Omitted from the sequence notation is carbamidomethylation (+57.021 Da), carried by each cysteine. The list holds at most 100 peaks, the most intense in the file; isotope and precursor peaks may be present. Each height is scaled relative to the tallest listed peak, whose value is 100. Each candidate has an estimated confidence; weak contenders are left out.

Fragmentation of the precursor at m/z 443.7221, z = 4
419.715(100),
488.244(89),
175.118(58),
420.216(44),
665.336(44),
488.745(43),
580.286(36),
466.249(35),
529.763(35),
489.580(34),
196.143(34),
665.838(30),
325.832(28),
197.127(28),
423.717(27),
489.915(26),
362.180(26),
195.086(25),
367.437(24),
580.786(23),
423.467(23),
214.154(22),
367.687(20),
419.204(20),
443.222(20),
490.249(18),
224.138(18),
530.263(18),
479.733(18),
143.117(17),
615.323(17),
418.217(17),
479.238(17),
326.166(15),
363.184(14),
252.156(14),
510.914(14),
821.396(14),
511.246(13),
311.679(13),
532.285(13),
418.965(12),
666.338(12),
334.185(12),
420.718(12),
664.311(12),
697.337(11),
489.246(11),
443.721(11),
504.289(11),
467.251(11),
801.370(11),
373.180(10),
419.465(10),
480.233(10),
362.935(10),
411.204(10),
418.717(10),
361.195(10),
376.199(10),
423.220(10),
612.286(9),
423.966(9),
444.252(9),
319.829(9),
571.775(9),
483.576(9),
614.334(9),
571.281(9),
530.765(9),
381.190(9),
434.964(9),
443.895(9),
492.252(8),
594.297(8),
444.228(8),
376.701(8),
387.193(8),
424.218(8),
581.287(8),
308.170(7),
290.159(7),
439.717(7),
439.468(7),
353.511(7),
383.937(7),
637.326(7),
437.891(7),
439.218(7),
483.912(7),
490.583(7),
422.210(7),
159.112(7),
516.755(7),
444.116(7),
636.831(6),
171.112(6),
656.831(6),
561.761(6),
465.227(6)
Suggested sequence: QLHGLTM[Oxidation]HSERPGHR
Assignment confidence: 0.99
Modifications: oxidation on M7; Formula: C73H118N28O22S; Precursor error: -5.8 ppm; Explained intensity: 65%; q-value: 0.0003; Protein match: aldehyde dehydrogenase (NAD(+)) (Fjoh_1225, A5FKL2); Location: 136-150; Taxon: Flavobacterium johnsoniae; Neutral mass: 1770.859 Da; Order not fixed by the main ion series: Q1-L2, G4-L5, P12-H14
Assignments: internal-GL-CO at 143.12, internal-GL at 171.11, y1 at 175.12, internal-HG at 195.09, a2 at 214.15, b2-H2O at 224.14, internal-LHG at 308.17, y5²⁺ at 311.68, y8³⁺ at 325.83, y8³⁺ M+1 at 326.17, b3-H2O at 361.20, b3-NH3 at 362.18, b3-NH3 M+1 at 363.18, y6-NH3²⁺ at 367.69, internal-SER at 373.18, y6²⁺ at 376.20, y6²⁺ M+1 at 376.70, y7-NH3²⁺ at 411.20, b4-H2O at 418.22, b4-NH3 at 419.20, y7²⁺ at 419.72, y7²⁺ M+1 at 420.22, y7²⁺ M+2 at 420.72, parent-H2O⁴⁺ at 439.22, parent-NH3⁴⁺ at 439.47, parent-NH3⁴⁺ M+1 at 439.72, parent⁴⁺ at 443.72, y12³⁺ at 465.23, y4 at 466.25, y4 M+1 at 467.25, y8-H2O²⁺ at 479.24, y8-NH3²⁺ at 479.73, y8-NH3²⁺ M+1 at 480.23, y8²⁺ at 488.24, y8²⁺ M+1 at 488.75, y8²⁺ M+2 at 489.25, y13³⁺ at 510.91, y13³⁺ M+1 at 511.25, y9-CH4SO²⁺ at 529.76, y9-CH4SO²⁺ M+1 at 530.26, y9-CH4SO²⁺ M+2 at 530.77, b5-NH3 at 532.29, y9²⁺ at 561.76, y10-CH4SO²⁺ at 580.29, y10-CH4SO²⁺ M+1 at 580.79, y10-CH4SO²⁺ M+2 at 581.29, y10²⁺ at 612.29, y12-CH4SO²⁺ at 665.34, y12-CH4SO²⁺ M+1 at 665.84, y12-CH4SO²⁺ M+2 at 666.34, y12²⁺ at 697.34, y7-NH3 at 821.40

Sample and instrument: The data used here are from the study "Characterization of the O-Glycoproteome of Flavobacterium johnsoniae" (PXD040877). This sample is of Flavobacterium johnsoniae UW101 origin. Sample conditions: strain: UW101; material: soluble fraction; extract: SDS-PAGE gel bands, trypsin digest. The protein sample was treated with trypsin for digestion. What were the spectra measured on? Orbitrap Fusion Lumos.